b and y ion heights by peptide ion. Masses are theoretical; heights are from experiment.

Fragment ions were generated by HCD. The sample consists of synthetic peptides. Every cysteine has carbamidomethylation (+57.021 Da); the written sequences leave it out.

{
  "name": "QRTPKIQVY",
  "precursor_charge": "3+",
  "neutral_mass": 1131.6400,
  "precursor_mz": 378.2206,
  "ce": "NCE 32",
  "mz": [182.081, 281.150, 285.167, 306.185, 362.727, 386.215, 426.756, 483.267, 611.362],
  "intensity": [1000, 60, 100, 40, 180, 140, 100, 340, 240],
  "label": ["y1", "y2", "b2", "b5^2", "b6^2", "b3", "b7^2", "b4", "b5"]
}

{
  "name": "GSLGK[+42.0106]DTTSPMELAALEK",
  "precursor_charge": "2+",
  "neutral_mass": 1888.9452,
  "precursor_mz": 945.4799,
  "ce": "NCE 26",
  "mz": [147.113, 258.145, 276.155, 315.166, 389.239, 460.277, 485.272, 531.314, 600.299, 644.398, 773.440, 873.453, 1001.534, 1088.566, 1189.613, 1290.661, 1405.688, 1632.815],
  "intensity": [70, 90, 110, 80, 110, 280, 200, 260, 200, 190, 100, 110, 1000, 860, 650, 540, 990, 70],
  "label": ["y1", "b3", "y2", "b4", "y3", "y4", "b5", "y5", "b6", "y6", "y7", "y16^2", "y9", "y10", "y11", "y12", "y13", "y15"]
}

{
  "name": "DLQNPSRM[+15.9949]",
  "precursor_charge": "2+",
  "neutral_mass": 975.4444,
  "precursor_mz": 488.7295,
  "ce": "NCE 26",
  "mz": [166.053, 229.118, 471.220, 506.239, 620.282, 748.341],
  "intensity": [770, 290, 660, 1000, 790, 330],
  "label": ["y1", "b2", "b4", "y4", "y5", "y6"]
}

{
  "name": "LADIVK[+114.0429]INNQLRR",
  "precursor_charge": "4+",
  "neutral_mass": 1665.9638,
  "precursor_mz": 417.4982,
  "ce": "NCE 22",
  "mz": [175.119, 185.128, 300.155, 343.706, 377.727, 385.895, 400.728, 413.239, 418.918, 456.613, 457.270, 494.955, 512.308, 518.634, 578.339, 627.873, 684.415, 741.929, 754.446],
  "intensity": [10, 180, 210, 40, 30, 230, 400, 150, 320, 260, 1000, 440, 60, 760, 640, 760, 170, 50, 30],
  "label": ["y1", "b2", "b3", "y5^2", "b6^2", "y8^3", "y6^2", "b4", "y9^3", "y10^3", "y7^2", "y11^3", "b5", "y12^3", "y8^2", "y9^2", "y10^2", "y11^2", "b6"]
}

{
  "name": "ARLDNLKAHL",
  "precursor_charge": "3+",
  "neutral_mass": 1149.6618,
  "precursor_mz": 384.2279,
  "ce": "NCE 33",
  "mz": [132.102, 228.146, 228.632, 269.161, 285.653, 291.192, 340.198, 341.230, 441.761, 456.257, 468.293, 510.291, 570.299, 581.377, 683.383, 811.478, 882.516],
  "intensity": [290, 210, 40, 540, 30, 50, 310, 70, 110, 980, 440, 180, 1000, 100, 170, 130, 60],
  "label": ["y1", "b2", "b4^2", "y2", "b5^2", "y5^2", "y3", "b3", "b8^2", "b4", "y4", "b9^2", "b5", "y5", "b6", "b7", "b8"]
}

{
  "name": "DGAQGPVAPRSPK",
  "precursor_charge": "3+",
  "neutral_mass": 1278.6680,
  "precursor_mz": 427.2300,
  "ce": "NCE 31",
  "mz": [147.113, 173.056, 244.093, 244.166, 292.679, 328.198, 331.198, 372.151, 377.732, 426.259, 429.173, 454.769, 475.246, 487.299, 518.799, 554.317, 582.828, 584.352, 655.389, 754.457, 851.510, 908.531],
  "intensity": [50, 850, 230, 60, 60, 240, 30, 10, 50, 510, 20, 1000, 10, 30, 150, 70, 30, 940, 690, 230, 150, 90],
  "label": ["y1", "b2", "b3", "y2", "y5^2", "y6^2", "y3", "b4", "y7^2", "y8^2", "b5", "y9^2", "b10^2", "y4", "y10^2", "y11^2", "y12^2", "y5", "y6", "y7", "y8", "y9"]
}

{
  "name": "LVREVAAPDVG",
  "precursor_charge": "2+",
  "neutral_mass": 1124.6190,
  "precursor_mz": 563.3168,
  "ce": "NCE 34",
  "mz": [175.108, 213.160, 290.135, 334.708, 369.261, 387.187, 418.753, 458.225, 476.267, 498.303, 597.372, 668.409, 739.446, 913.474, 951.526],
  "intensity": [190, 20, 20, 10, 50, 270, 10, 30, 20, 40, 80, 310, 1000, 20, 960],
  "label": ["y2", "b2", "y3", "b6^2", "b3", "y4", "b8^2", "y5", "b9^2", "b4", "b5", "b6", "b7", "y9", "b9"]
}

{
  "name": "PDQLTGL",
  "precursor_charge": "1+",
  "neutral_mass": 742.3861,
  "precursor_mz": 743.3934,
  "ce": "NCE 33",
  "mz": [189.123, 213.087, 290.171, 341.146, 403.255, 454.230, 531.314, 555.277, 612.299],
  "intensity": [20, 170, 30, 1000, 10, 210, 20, 70, 30],
  "label": ["y2", "b2", "y3", "b3", "y4", "b4", "y5", "b5", "b6"]
}

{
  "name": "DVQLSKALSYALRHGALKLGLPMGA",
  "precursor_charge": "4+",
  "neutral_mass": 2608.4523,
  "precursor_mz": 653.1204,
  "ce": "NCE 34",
  "mz": [147.076, 215.103, 278.117, 336.190, 343.161, 371.708, 375.170, 428.250, 456.245, 488.254, 543.277, 545.275, 547.302, 570.981, 582.832, 585.663, 623.357, 647.036, 651.374, 658.359, 671.372, 689.069, 689.735, 708.076, 717.424, 718.745, 723.409, 742.409, 745.771, 752.943, 756.440, 778.122, 786.454, 791.939, 799.126, 820.449, 821.802, 832.149, 834.474, 840.809, 855.493, 855.968, 877.990, 899.538, 912.510, 934.532, 942.525, 970.051, 976.557, 1033.099, 1034.098, 1061.610, 1077.614, 1118.152],
  "intensity": [1000, 500, 100, 50, 490, 20, 690, 30, 110, 40, 70, 20, 20, 40, 20, 20, 30, 10, 40, 30, 40, 50, 90, 80, 110, 130, 60, 180, 280, 170, 200, 70, 30, 50, 220, 40, 130, 30, 160, 40, 60, 60, 250, 30, 100, 100, 30, 140, 30, 20, 30, 40, 60, 20],
  "label": ["y2", "b2", "y3", "b6^2", "b3", "b7^2", "y4", "b8^2", "b4", "y5", "b5", "y6", "b15^3", "b16^3", "y12^2", "y17^3", "y18^3", "y19^3", "b18^3", "y7", "b6", "b19^3", "y20^3", "b20^3", "y14^2", "y21^3", "b13^2", "b7", "b21^3", "y15^2", "y22^3", "b22^3", "y8", "b14^2", "y23^3", "b15^2", "b23^3", "y24^3", "y16^2", "b24^3", "b8", "b16^2", "y17^2", "y9", "b17^2", "y18^2", "b9", "y19^2", "b18^2", "b19^2", "y20^2", "b20^2", "y21^2", "b21^2"]
}

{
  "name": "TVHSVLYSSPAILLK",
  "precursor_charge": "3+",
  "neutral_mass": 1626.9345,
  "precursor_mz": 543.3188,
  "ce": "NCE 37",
  "mz": [147.113, 201.123, 260.197, 319.187, 327.731, 338.182, 371.247, 373.281, 425.214, 486.365, 496.295, 524.283, 557.402, 637.367, 654.455, 741.487, 800.430, 828.519, 887.462, 991.582],
  "intensity": [260, 30, 230, 20, 650, 380, 50, 380, 390, 250, 130, 460, 290, 580, 1000, 260, 90, 310, 20, 50],
  "label": ["y1", "b2", "y2", "b6^2", "y6^2", "b3", "y7^2", "y3", "b4", "y4", "y9^2", "b5", "y5", "b6", "y6", "y7", "b7", "y8", "b8", "y9"]
}

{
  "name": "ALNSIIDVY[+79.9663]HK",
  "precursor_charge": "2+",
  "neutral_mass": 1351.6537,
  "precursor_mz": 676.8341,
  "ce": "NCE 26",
  "mz": [147.113, 185.128, 284.172, 299.171, 386.203, 484.236, 499.287, 527.201, 527.752, 584.774, 612.372, 626.270, 641.316, 727.398, 741.297, 854.381, 967.465, 1054.497, 1168.540, 1206.555],
  "intensity": [50, 150, 50, 130, 220, 30, 120, 140, 50, 470, 40, 150, 90, 30, 390, 1000, 210, 200, 170, 30],
  "label": ["y1", "b2", "y2", "b3", "b4", "y7^2", "b5", "y3", "y8^2", "y9^2", "b6", "y4", "y10^2", "b7", "y5", "y6", "y7", "y8", "y9", "b10"]
}

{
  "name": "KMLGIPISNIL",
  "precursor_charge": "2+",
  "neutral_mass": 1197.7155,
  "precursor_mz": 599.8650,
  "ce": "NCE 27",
  "mz": [132.102, 245.186, 260.143, 320.696, 359.229, 373.227, 377.238, 420.754, 430.248, 446.261, 477.776, 534.318, 543.332, 640.385, 656.398, 753.469, 840.501, 954.544, 1067.628],
  "intensity": [90, 130, 10, 80, 10, 60, 20, 20, 40, 50, 140, 150, 890, 60, 560, 200, 100, 1000, 140],
  "label": ["y1", "y2", "b2", "b6^2", "y3", "b3", "b7^2", "b8^2", "b4", "y4", "b9^2", "b10^2", "b5", "b6", "y6", "b7", "b8", "b9", "b10"]
}

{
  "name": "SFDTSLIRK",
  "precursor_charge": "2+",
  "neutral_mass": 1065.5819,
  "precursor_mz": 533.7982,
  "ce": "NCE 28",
  "mz": [147.113, 235.108, 303.214, 350.135, 359.235, 416.298, 416.748, 451.182, 460.745, 490.282, 529.382, 538.214, 616.414, 651.298, 717.462, 832.489, 920.484, 979.557],
  "intensity": [70, 310, 70, 220, 100, 110, 240, 50, 20, 180, 120, 10, 320, 10, 430, 1000, 40, 20],
  "label": ["y1", "b2", "y2", "b3", "y6^2", "y3", "y7^2", "b4", "b8^2", "y8^2", "y4", "b5", "y5", "b6", "y6", "y7", "b8", "y8"]
}

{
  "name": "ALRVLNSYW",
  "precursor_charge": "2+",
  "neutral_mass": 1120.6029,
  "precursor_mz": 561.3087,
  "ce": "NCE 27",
  "mz": [205.097, 334.216, 341.230, 368.160, 377.732, 440.298, 459.264, 553.382, 667.425, 754.457, 917.520, 937.489],
  "intensity": [770, 10, 40, 140, 70, 20, 20, 100, 150, 430, 1000, 20],
  "label": ["y1", "b6^2", "b3", "y2", "b7^2", "b4", "b8^2", "b5", "b6", "b7", "b8", "y7"]
}